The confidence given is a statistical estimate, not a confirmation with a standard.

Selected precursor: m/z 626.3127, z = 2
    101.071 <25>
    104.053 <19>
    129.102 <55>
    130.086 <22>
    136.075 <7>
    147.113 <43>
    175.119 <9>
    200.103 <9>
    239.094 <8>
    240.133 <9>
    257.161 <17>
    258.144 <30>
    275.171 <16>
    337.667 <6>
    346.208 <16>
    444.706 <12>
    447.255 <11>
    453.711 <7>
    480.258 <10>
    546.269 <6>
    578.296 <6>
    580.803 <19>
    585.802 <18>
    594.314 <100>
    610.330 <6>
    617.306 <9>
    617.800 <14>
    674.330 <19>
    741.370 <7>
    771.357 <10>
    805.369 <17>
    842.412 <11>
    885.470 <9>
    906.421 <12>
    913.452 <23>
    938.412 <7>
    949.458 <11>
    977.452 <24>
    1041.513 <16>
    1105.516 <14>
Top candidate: M(+15.99)RELQMTAQK
Match confidence: 99%
Formula: C50H90N16O17S2
Calculated mass: 1250.6111 Da
Precursor mass error: -0.2 ppm
Observed mass: 1250.611 Da
Order not shown by the fragments: M1-L4
Fragment assignments:
    101.071 <25> imm. Q
    104.053 <19> imm. M
    129.102 <55> y1-H2O
    130.086 <22> y1-NH3
    136.075 <7> ?
    147.113 <43> y1
    175.119 <9> ?
    200.103 <9> internal AQ
    239.094 <8> ?
    240.133 <9> ?
    257.161 <17> y2-H2O
    258.144 <30> y2-NH3
    275.171 <16> y2
    337.667 <6> b5^2+
    346.208 <16> y3
    444.706 <12> b7-H2O^2+
    447.255 <11> y4
    453.711 <7> b7^2+
    480.258 <10> ?
    546.269 <6> b4
    578.296 <6> y5
    580.803 <19> ?
    585.802 <18> ?
    594.314 <100> precursor-CH4SO^2+
    610.330 <6> b5-CH4SO
    617.306 <9> precursor-H2O^2+
    617.800 <14> precursor-NH3^2+
    674.330 <19> b5
    741.370 <7> b6-CH4SO
    771.357 <10> ?
    805.369 <17> b6
    842.412 <11> ?
    885.470 <9> ?
    906.421 <12> b7
    913.452 <23> b8-CH4SO
    938.412 <7> ?
    949.458 <11> a8
    977.452 <24> b8
    1041.513 <16> b9-CH4SO
    1105.516 <14> b9

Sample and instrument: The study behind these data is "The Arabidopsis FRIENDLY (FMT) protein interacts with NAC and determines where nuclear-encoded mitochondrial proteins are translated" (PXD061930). The sample was sourced from Arabidopsis thaliana. The study asks which proteins are near the Arabidopsis FRIENDLY (FMT) protein during translation, using TurboID proximity labelling. Seedlings expressing Turbo-FMT or the Turbo-YFP control were labelled with biotin, with or without prior cycloheximide to block translation. Biotinylated proteins were purified and identified by LC-MS/MS. Seedlings grown 8 days in liquid medium, labelled 6 h with 100 µM biotin (optionally 1 h cycloheximide pre-treatment); streptavidin purification of biotinylated proteins, on-bead trypsin digestion; EASY-nLC 1000 with Q Exactive Plus. The sample: material: seedlings; time: 8 days growth, 6 h biotin labelling; medium: liquid medium; extract: streptavidin-purified biotinylated proteins, on-bead trypsin digest. Proteins were proteolysed with trypsin. Instrument: Q Exactive Plus.